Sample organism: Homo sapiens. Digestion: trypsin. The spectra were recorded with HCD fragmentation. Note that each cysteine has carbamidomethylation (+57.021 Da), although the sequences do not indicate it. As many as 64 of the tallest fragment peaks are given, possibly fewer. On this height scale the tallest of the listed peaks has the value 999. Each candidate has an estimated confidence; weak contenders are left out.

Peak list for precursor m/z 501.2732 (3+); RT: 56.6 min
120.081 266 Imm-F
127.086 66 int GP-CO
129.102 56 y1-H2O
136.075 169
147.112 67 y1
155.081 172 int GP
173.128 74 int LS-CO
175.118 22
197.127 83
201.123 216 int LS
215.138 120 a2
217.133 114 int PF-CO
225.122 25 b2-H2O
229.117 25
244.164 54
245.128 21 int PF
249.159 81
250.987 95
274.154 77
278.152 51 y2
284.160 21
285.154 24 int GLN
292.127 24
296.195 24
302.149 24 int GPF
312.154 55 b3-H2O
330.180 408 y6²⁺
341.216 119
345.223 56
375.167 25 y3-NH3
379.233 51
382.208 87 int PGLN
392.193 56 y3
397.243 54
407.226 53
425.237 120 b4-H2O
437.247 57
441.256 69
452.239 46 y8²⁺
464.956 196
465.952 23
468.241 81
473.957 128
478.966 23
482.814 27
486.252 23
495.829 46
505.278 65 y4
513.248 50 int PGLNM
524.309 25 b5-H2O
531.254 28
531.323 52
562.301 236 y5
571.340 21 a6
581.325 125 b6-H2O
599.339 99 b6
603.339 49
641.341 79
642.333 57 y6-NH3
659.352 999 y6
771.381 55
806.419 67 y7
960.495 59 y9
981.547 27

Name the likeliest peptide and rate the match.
{"ELSLVGPFPGLNMK": 0.99}

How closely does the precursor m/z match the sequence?
The error is -2.2 ppm relative to the theoretical m/z of 501.2743.